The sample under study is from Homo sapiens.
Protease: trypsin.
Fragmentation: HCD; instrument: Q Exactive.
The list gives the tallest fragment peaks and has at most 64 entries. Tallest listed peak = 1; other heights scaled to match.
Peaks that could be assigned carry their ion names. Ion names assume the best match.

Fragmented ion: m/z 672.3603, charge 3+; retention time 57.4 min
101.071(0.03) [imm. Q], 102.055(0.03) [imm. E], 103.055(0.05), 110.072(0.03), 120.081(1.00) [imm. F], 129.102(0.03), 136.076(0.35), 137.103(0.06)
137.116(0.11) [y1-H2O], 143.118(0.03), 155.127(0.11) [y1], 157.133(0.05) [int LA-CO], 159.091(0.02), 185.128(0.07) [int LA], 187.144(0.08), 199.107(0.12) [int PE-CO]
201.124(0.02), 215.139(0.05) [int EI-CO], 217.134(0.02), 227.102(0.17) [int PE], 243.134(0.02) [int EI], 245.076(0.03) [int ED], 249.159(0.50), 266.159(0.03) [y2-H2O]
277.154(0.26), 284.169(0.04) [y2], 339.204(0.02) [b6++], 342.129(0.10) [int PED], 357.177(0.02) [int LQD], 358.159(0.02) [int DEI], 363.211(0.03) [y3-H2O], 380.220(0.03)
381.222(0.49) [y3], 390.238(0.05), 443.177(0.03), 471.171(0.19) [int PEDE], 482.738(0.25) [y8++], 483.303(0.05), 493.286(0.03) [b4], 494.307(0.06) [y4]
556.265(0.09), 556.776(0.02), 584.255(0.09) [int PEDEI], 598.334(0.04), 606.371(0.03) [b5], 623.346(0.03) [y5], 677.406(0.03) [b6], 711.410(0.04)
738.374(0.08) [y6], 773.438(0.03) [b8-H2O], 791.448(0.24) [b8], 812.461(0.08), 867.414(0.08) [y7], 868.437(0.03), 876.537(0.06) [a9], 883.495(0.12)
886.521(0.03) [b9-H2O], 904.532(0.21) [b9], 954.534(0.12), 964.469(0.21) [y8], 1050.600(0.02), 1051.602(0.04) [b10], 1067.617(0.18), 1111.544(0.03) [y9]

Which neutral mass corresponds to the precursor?
First m/z − 1.00728, then × 3: 2014.059 Da.

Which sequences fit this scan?
1. K[Label:13C(6)15N(2)]LQDLAGGIFPEDEIPEK[Label:13C(6)15N(2)] (0.99)

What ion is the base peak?
That's imm. F at m/z 120.081, in other words the immonium ion of phenylalanine.

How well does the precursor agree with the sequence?
The error is -0.1 ppm relative to the theoretical m/z of 672.3604.

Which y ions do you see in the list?
y1, y2, y3, y4, y5, y6, y7, y8 and y9.

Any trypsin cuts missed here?
None.